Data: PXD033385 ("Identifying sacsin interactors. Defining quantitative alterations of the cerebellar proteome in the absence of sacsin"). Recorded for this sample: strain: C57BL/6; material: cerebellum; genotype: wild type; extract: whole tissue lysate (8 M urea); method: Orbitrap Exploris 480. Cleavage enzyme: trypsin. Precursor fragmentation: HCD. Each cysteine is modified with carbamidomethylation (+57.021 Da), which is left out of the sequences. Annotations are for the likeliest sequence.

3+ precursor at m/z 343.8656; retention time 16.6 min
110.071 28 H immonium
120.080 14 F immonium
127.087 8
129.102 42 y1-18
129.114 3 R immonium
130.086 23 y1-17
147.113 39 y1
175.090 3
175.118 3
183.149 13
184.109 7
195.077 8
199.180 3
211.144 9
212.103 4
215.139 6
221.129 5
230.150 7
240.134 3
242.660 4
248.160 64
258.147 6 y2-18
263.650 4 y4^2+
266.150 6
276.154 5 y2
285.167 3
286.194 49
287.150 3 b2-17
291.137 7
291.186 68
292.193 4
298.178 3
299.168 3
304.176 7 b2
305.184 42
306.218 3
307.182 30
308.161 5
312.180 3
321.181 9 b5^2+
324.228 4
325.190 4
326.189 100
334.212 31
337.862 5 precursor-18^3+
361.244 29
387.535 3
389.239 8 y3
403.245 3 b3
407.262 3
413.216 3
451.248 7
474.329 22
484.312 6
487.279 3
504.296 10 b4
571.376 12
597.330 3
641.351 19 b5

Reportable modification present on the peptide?
No reportable modification.

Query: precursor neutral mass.
It is 1028.575 Da, since (m/z − 1.00728) × 3 gives that value.

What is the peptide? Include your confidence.
FRVTHIEK
Assignment confidence: 0.99

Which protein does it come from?
RELT-like protein 2 (RELL2, Q8NC24, Homo sapiens), residues 169 to 176 (other genes whose proteins hold it: 1).